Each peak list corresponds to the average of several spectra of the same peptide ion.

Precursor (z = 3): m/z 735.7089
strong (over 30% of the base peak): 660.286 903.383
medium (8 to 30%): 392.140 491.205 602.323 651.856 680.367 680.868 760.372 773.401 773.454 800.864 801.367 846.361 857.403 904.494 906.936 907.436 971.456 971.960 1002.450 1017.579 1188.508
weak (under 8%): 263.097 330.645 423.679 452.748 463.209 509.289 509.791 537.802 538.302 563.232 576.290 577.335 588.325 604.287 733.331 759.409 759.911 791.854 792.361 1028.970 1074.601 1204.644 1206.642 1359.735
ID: VGLGHLPVMIGEVGWPTDGDR (99%)
Chemical formula: C98H153N27O29S
Calculated mass: 2204.1048 Da
Intensity explained: 64%
Residues whose order the peaks leave open: V1-L6, P7-V8, T17-R21
Peak annotations: 660.286: y6+, 903.383: y8+, 602.323: b12++, 846.361: y7+, 904.494: b9+, 680.868: b14++ isotope, 773.454: b8+, 680.367: b14++, 1002.450: y9+, 1017.579: b10+, 773.401: b15++, 651.856: b13++, 1188.508: y11+, 538.302: b11++ isotope, 577.335: b6+, 537.802: b11++, 1359.735: b14+, 563.232: y5+, 330.645: y6++, 1074.601: b11+, 509.791: b10++ isotope, 509.289: b10++, 452.748: b9++, 423.679: y7++

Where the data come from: Biological source: Zea mays. Acquired with CID fragmentation.